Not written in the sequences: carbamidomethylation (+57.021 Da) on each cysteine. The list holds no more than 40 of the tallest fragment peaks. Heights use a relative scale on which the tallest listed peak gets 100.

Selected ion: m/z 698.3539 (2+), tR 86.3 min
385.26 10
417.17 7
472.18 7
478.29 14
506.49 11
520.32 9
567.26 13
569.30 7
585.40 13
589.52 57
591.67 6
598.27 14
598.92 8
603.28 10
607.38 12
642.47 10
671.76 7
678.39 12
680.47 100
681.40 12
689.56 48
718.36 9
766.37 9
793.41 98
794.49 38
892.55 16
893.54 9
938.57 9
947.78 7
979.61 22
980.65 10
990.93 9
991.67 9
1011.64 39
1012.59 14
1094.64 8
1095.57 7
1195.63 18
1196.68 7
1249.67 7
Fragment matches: {"417.17": "b4+", "478.29": "y4+", "585.40": "b6-H2O+", "589.52": "y11-H2O++", "598.27": "y11++", "603.28": "b6+", "607.38": "y5+", "678.39": "y6+", "689.56": "p-H2O++", "718.36": "b7+", "793.41": "y7+", "794.49": "y7+ iso1", "892.55": "y8+", "893.54": "y8+ iso1", "979.61": "y9+", "980.65": "y9+ iso1", "1094.64": "y10+", "1095.57": "y10+ iso1", "1195.63": "y11+", "1196.68": "y11+ iso1", "1249.67": "b12+"}
Candidate: ISTDSVN[Deamidated]AEFALK
Match probability: 0.99
Alternative assignments: none
Modifications: deamidation on N7
Chemical formula: C61H98N14O23
Precursor error: +0.2 ppm
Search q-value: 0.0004
Protein's organism: Bacillus subtilis
Precursor neutral mass: 1394.693 Da

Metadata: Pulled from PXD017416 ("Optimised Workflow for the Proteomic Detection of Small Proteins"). The sample was sourced from Bacillus subtilis subsp. subtilis str. 168. Peptides were produced with trypsin as the protease. Fragmentation mode: CID. The fragment scans are low resolution (about ±0.5 m/z).